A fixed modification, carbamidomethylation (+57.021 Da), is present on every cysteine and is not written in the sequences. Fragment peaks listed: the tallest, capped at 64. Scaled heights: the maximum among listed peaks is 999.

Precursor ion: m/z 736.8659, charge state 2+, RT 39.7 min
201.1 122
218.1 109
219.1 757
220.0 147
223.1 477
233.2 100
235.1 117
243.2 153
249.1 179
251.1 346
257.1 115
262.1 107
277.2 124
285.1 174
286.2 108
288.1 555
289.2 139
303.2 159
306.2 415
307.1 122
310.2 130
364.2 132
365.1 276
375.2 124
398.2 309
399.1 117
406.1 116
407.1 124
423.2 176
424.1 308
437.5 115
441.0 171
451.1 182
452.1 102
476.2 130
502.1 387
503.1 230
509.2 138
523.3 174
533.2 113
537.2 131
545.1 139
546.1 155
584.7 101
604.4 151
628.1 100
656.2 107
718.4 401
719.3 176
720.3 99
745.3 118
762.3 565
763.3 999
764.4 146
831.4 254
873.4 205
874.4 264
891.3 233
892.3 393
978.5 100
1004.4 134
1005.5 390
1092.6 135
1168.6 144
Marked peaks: 218.1: y2 +AK | 365.1: y3 +F | 502.1: y4 +H | 762.3: y6 +PY | 891.3: y7 +E | 1004.4: y8 +I | 219.1: b2 +AF | 306.2: b3 +S | 745.3: y6-NH3 | 873.4: y7-H2O | 874.4: y7-NH3 | 288.1: b3-H2O | 451.1: b4-H2O | 201.1: b2-H2O or y2-NH3
Peptide matches:
- AFSYIEPYHFAK, probability 0.99
Modifications: none | Elemental formula: C73H97N15O18 | Precursor error: +2.5 ppm | Share of listed intensity explained: 32% | Cleavages seen: 8 of 11 | Organism: Bacillus subtilis | Order not shown by the fragments: A1-F2, P7-Y8, A11-K12

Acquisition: Sample origin: Bacillus subtilis subsp. subtilis NCIB 3610 = ATCC 6051 = DSM 10. Experimental condition: strain: NCIB 3610; material: pellicle biofilm cells; time: 28 h. The digesting enzyme was trypsin. Ion dissociation was performed by HCD. The fragment scans are low resolution (about ±0.5 m/z).